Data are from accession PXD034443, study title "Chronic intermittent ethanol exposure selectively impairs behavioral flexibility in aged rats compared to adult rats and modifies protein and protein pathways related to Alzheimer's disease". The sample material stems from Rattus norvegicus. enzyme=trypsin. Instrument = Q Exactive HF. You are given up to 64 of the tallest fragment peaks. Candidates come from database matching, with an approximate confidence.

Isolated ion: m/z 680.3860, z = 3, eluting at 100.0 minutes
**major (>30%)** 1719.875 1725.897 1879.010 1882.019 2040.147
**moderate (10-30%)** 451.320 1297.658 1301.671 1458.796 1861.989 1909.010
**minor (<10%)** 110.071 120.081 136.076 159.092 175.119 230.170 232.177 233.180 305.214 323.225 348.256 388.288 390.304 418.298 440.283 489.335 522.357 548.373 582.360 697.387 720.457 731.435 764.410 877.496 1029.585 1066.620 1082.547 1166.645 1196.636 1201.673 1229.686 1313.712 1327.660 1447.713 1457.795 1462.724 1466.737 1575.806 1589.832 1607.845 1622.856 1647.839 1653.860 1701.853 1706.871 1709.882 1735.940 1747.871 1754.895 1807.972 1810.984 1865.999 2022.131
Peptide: no confident match